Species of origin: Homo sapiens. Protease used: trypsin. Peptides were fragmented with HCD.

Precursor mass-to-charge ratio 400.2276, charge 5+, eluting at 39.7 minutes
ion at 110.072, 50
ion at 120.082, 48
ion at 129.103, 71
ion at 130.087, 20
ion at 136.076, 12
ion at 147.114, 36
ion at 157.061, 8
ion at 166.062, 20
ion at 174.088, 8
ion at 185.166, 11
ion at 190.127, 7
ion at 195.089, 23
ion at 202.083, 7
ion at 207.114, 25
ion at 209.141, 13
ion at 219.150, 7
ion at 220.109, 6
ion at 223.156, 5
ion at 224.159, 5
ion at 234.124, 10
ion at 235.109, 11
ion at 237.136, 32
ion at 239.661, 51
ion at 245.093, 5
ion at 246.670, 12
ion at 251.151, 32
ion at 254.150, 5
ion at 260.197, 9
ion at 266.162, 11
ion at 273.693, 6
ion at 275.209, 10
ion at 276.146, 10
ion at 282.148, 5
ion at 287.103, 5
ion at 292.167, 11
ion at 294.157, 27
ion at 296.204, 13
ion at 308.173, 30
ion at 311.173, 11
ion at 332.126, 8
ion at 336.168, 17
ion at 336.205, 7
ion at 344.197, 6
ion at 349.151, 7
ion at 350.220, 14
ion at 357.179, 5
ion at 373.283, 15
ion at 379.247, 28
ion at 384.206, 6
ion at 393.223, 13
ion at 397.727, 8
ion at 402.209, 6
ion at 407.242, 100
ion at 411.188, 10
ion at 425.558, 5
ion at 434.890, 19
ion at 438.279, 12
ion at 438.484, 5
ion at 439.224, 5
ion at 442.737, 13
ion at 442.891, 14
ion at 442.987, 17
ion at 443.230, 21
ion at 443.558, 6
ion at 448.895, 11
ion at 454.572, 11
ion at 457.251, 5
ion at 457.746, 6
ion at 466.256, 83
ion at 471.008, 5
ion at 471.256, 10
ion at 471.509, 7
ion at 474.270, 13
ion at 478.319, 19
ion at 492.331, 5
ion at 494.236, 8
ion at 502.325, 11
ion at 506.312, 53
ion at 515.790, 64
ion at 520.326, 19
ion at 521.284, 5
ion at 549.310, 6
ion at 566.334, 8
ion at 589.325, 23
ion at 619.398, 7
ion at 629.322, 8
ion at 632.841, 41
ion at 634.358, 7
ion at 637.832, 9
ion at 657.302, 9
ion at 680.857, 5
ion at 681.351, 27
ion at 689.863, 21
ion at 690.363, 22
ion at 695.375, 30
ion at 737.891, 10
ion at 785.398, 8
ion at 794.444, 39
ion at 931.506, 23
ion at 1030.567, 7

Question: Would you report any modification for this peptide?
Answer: No.

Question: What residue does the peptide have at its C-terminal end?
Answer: Lysine, K.

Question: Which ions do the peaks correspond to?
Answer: {"147.114": "y1", "275.209": "y2", "566.334": "y4", "695.375": "y5", "794.444": "y6", "397.727": "y6++", "931.506": "y7", "466.256": "y7++", "311.173": "y7+++", "1030.567": "y8", "515.790": "y8++", "344.197": "y8+++", "589.325": "y9++", "393.223": "y9+++", "632.841": "y10++", "689.863": "y11++", "350.220": "b3", "407.242": "b4", "506.312": "b5", "619.398": "b6", "129.103": "y1-H2O", "130.087": "y1-NH3", "549.310": "y4-NH3", "457.251": "y7-H2O++", "457.746": "y7-NH3++", "680.857": "y11-H2O++", "681.351": "y11-NH3++", "737.891": "y12-NH3++", "185.166": "a2", "379.247": "a4", "478.319": "a5", "174.088": "NS-CO internal", "195.089": "HG internal", "202.083": "NS internal", "207.114": "SF-CO internal", "209.141": "VH-CO internal", "223.156": "IH-CO internal", "235.109": "SF internal", "237.136": "VH internal", "251.151": "IH internal", "292.167": "YK internal", "294.157": "HGV internal", "308.173": "IHG internal", "336.205": "VHV internal", "349.151": "NSF internal", "357.179": "VEQ internal", "384.206": "FVH internal", "494.236": "HVEQ internal", "110.072": "immonium H", "120.082": "immonium F", "136.076": "immonium Y", "690.363": "y11++ 13C"}

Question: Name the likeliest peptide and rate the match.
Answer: VIHGVINSFVHVEQYKK
Certainty: 99%